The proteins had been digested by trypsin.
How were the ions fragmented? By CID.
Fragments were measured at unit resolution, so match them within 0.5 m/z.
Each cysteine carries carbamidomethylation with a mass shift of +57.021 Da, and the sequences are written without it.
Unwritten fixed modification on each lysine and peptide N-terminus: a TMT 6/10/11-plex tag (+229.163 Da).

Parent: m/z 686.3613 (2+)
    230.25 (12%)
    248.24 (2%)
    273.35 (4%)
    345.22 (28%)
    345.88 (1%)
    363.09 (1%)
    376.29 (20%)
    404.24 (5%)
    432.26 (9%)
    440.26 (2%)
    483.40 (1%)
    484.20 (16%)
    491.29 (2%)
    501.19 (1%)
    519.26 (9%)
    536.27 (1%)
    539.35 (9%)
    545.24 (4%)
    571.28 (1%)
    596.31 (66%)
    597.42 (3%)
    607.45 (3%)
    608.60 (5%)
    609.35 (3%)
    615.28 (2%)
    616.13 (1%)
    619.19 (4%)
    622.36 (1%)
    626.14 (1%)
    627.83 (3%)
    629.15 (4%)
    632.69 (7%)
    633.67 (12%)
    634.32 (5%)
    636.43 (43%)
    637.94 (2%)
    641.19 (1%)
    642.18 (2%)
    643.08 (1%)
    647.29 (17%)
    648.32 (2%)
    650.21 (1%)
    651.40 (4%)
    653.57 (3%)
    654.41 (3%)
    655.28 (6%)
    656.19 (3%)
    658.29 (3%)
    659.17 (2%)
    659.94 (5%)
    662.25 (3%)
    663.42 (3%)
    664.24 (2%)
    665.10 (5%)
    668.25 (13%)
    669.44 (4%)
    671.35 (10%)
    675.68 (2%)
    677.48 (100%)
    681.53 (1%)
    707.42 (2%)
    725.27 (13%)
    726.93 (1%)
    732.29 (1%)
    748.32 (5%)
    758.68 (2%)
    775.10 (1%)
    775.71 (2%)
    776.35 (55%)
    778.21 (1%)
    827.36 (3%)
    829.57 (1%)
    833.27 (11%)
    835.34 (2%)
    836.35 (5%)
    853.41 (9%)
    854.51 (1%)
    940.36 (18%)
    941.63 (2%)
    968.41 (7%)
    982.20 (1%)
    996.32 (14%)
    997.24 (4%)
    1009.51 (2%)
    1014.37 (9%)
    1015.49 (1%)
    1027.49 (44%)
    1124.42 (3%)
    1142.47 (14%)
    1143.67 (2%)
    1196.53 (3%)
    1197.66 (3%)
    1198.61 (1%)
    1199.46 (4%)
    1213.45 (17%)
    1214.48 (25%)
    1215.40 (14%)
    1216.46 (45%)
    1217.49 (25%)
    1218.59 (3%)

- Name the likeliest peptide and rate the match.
  1. DSSQEGYK - 99%

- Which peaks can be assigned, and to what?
  y1 376.29, y2 539.35, y3 596.31, y4 725.27, y5 853.41, y6 940.36, y7 1027.49, b1 345.22, b2 432.26, b3 519.26, b4 647.29, b5 776.35, b6 833.27, b7 996.32, y5-17 836.35, y7-18 1009.51, a2 404.24, a3 491.29, a5 748.32, a7 968.41, precursor-18^2+ 677.48, y3 M+1 597.42, b4 M+1 648.32, y5 M+1 854.51, b7 M+1 997.24